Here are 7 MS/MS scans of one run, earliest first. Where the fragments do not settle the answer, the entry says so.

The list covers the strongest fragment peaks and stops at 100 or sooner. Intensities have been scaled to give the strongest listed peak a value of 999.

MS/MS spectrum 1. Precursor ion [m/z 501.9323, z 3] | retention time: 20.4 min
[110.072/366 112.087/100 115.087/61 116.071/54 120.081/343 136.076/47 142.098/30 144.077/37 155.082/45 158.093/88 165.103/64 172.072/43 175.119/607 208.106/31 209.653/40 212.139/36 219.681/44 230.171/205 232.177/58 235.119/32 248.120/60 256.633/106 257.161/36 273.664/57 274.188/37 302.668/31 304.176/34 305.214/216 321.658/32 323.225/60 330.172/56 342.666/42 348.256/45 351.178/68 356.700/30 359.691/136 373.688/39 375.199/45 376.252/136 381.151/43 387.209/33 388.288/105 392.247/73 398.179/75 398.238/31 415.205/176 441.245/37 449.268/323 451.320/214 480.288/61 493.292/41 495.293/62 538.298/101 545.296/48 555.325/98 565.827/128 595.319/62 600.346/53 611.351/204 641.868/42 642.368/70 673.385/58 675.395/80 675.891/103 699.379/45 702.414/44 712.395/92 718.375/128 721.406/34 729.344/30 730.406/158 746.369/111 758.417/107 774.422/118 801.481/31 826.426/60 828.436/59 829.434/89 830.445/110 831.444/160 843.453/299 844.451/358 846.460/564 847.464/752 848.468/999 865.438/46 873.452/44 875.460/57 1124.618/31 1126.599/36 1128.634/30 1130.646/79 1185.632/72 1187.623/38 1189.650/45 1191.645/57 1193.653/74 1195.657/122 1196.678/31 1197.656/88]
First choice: NGSRPPHFC[+57.0215]K[+304.2071]
Probability: 80%
Could also be: something unlisted 20%
Explained peaks: immonium H at 110.072, immonium F at 120.081, cleaved tag at 305.214, y1 at 451.320, y2 at 611.351, b4 at 415.205, a7 at 718.375, b7 at 746.369, y3 at 758.417, b5 2+ at 256.633, immonium R-NH3 at 112.087, b4-NH3 at 398.179, b5-NH3 2+ at 248.120, y6 2+ at 545.296, b2 at 172.072, b7 2+ at 373.688, a2 at 144.077, a4 at 387.209, b4 2+ at 208.106, b7-NH3 at 729.344

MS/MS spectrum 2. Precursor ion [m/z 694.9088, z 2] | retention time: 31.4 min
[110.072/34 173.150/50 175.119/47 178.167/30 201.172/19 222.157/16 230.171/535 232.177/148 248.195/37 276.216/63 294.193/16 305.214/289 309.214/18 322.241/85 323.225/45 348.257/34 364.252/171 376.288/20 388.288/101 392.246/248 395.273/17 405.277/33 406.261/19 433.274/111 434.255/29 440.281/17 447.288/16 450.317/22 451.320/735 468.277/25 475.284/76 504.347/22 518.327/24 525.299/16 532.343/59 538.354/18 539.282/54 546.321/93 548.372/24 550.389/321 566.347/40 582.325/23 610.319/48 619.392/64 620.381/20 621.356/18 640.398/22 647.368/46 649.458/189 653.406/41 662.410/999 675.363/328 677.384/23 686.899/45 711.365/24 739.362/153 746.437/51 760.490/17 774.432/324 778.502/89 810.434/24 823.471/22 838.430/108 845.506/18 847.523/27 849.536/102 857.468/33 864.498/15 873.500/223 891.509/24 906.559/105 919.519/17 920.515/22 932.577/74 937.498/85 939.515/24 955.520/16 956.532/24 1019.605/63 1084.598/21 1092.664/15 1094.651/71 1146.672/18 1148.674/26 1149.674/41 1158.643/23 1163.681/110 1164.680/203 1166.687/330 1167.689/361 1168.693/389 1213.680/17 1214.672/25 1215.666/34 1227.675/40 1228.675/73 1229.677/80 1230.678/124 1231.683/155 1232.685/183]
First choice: [+304.2071]-SM[+15.9949]AEVVK[+304.2071] as its M+1 isotope
Probability: 99%
Explained peaks: p-CH4SO 2+ at 662.410, y1 at 451.320, b4-CH4SO at 675.363, b5-CH4SO at 774.432, y2 at 550.389, cleaved tag at 305.214, b1 at 392.246, b6-CH4SO at 873.500, y3 at 649.458, a1 at 364.252, b4 at 739.362, b5 at 838.430, y5 at 849.536, b3-CH4SO at 546.321, y4 at 778.502, b6 at 937.498, b2-CH4SO at 475.284, y6-CH4SO at 932.577, b2 at 539.282, b3 at 610.319, a4 at 711.365, a5 at 810.434, a3 at 582.325, y4-H2O at 760.490

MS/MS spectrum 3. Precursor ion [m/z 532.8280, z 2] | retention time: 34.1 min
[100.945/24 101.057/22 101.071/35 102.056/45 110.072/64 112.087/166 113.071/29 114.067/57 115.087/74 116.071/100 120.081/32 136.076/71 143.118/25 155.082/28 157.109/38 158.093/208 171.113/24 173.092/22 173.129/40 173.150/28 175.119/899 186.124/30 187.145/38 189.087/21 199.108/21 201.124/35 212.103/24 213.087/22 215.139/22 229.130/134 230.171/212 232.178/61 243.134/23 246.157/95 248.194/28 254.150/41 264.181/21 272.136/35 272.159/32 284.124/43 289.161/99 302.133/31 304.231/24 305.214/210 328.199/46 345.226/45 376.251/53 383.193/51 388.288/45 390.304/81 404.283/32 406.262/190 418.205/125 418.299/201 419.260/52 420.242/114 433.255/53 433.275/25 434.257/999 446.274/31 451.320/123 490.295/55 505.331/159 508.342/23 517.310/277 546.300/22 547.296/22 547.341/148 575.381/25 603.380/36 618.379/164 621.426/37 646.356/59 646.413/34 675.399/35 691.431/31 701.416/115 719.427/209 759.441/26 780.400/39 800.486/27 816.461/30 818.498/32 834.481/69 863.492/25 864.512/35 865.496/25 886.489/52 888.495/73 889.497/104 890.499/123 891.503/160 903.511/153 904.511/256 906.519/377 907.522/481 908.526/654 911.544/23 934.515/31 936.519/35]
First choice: [+304.2071]-LEATVAR as its M+1 isotope
Probability: 99%
Explained peaks: y1 at 175.119, y5 at 517.310, cleaved tag at 305.214, b4 at 719.427, y1-NH3 at 158.093, b1 at 418.299, immonium R-NH3 at 112.087, b3 at 618.379, b2 at 547.341, y2-NH3 at 229.130, b4-H2O at 701.416, y2 at 246.157, a1 at 390.304, y6 at 646.356, y3-NH3 at 328.199, immonium E at 102.056, y3 at 345.226, int. EAT-H2O at 284.124, int. ATV-H2O at 254.150, y1-H2O at 157.109, int. ATV at 272.159, b5 at 818.498, y4 at 446.274, int. EAT at 302.133, a4 at 691.431, b5-H2O at 800.486

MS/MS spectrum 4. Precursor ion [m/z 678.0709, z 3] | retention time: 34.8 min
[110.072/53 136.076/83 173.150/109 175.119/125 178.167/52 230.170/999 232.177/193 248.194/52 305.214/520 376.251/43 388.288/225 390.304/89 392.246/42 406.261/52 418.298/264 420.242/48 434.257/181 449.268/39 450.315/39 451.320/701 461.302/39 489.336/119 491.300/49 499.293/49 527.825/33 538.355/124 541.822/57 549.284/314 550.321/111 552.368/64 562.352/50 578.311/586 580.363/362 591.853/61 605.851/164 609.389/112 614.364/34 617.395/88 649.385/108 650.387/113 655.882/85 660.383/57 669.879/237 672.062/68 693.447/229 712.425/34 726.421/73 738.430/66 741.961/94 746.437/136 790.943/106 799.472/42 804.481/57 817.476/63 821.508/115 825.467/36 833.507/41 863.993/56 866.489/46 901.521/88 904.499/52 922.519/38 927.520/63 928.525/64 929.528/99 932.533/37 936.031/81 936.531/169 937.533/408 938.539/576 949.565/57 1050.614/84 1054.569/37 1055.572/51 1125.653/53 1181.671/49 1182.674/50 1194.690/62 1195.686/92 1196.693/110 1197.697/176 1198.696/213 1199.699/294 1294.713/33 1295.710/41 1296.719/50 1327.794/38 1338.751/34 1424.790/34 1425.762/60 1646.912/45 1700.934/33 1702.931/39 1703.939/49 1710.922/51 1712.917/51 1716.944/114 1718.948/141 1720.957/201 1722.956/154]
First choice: [+304.2071]-EDK[+304.2071]TQQIEK[+304.2071] as its M+1 isotope
Probability: 99%
Explained peaks: y1 at 451.320, cleaved tag at 305.214, y2 at 580.363, b2 at 549.284, b6 2+ at 669.879, y3 at 693.447, b1 at 434.257, b5 2+ at 605.851, y4 at 821.508, int. DK[+304.2071]T M+1 at 650.387, int. DK[+304.2071]T at 649.385, b8 2+ at 790.943, y7 2+ at 741.961, y6 at 1050.614, b7 2+ at 726.421, p-NH3 3+ at 672.062, y4-NH3 at 804.481, b4 2+ at 541.822, y5 at 949.565, a1 at 406.261, y2-H2O at 562.352, b3 2+ at 491.300, y8 2+ at 799.472, y5-NH3 at 932.533, b6 at 1338.751

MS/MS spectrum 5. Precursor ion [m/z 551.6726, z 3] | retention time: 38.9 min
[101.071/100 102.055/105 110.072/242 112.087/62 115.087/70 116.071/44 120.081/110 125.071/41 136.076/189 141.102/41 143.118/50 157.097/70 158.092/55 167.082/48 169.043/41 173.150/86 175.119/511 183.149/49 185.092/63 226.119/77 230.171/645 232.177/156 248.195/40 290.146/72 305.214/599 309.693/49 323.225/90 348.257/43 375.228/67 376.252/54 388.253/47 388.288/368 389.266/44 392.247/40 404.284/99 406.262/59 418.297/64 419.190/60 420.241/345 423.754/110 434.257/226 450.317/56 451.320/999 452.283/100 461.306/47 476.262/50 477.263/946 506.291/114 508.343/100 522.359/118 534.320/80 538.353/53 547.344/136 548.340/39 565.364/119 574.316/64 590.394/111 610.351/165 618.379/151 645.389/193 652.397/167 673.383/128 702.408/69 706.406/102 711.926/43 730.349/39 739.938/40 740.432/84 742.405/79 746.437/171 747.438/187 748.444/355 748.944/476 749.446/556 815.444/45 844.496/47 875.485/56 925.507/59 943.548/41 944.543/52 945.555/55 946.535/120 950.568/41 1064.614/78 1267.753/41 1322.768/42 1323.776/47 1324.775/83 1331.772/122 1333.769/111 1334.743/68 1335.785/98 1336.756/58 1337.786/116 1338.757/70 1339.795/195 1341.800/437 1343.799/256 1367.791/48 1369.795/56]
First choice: [+304.2071]-ELAQEAVRK[+304.2071] as its M+1 isotope
Probability: 90%
Explained peaks: y1 at 451.320, cleaved tag at 305.214, b1 at 434.257, b4 M+1 at 747.438, b4 at 746.437, b3 at 618.379, b2 at 547.344, immonium E at 102.055, immonium Q at 101.071, immonium R-NH3 at 112.087, a1 at 406.262, b5 at 875.485, y4 2+ at 389.266

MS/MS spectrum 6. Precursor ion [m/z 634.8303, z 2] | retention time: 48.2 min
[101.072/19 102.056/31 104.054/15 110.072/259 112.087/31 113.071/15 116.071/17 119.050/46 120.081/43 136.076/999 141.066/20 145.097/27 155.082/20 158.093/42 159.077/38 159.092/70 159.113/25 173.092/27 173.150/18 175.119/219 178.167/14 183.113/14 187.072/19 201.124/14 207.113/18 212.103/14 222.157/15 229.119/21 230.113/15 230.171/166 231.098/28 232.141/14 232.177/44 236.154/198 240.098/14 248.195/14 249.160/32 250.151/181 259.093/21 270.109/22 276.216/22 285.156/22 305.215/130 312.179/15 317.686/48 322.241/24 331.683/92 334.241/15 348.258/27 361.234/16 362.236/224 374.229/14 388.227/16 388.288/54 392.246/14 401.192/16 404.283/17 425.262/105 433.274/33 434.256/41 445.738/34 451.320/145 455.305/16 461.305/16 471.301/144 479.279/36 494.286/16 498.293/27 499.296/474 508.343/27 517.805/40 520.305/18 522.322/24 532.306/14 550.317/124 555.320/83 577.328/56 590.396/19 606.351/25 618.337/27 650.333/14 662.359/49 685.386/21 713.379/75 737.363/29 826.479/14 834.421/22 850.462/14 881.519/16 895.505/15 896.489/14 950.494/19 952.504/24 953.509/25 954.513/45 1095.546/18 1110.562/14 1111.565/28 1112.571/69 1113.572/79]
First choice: [+304.2071]-ESESLWGR as its M+1 isotope
Probability: 70%
Could also be: something unlisted 30%
Explained peaks: y1 at 175.119, cleaved tag at 305.215, immonium W at 159.092, y1-NH3 at 158.093, b1 at 434.256, immonium R-NH3 at 112.087, immonium E at 102.056, b4 at 737.363, y5 at 618.337, y7 at 834.421, y3-NH3 at 401.192, b5 at 850.462, b3 at 650.333, y2 at 232.141

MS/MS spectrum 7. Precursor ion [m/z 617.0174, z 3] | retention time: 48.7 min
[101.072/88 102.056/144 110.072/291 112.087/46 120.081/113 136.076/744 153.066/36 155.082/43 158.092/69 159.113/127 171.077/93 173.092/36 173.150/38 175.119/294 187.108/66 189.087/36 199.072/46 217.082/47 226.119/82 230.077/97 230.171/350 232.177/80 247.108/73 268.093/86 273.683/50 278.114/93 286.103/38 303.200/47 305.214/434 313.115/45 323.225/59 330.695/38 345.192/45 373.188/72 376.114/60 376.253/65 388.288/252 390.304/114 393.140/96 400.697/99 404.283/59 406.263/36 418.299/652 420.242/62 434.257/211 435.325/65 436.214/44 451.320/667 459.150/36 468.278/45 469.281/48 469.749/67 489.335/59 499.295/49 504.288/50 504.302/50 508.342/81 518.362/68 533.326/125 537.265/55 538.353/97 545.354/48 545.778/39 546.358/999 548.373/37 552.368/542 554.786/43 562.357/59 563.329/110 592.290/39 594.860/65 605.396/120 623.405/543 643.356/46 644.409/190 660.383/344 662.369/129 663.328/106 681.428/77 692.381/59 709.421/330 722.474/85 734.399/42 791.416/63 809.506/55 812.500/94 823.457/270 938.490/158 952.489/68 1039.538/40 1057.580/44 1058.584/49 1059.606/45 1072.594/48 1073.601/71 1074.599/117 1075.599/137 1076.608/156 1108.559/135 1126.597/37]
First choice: [+304.2071]-LQYNDTSVATK[+304.2071] as its M+1 isotope
Probability: 99%
Explained peaks: b2 at 546.358, immonium Y at 136.076, y1 at 451.320, b1 at 418.299, y3 at 623.405, y2 at 552.368, cleaved tag at 305.214, b3 at 709.421, b4 at 823.457, b5 at 938.490, b7-H2O at 1108.559, int. SV-CO at 159.113, y3-H2O at 605.396, a1 at 390.304, int. ND at 230.077, int. YND at 393.140, int. YN at 278.114, int. TS-H2O at 171.077, immonium Q at 101.072, y4 at 722.474, a3 at 681.428, a2 at 518.362, int. SV at 187.108, y5 at 809.506, y7-H2O 2+ at 504.288, int. DT at 217.082, y3-H2O 2+ at 303.200, int. DT-H2O at 199.072, int. AT-H2O at 155.082, b6 at 1039.538, int. TS at 189.087, int. AT at 173.092

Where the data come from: This one is from Arabidopsis thaliana. The digestion used trypsin. Fragmentation was carried out by HCD, with Q Exactive HF as the instrument.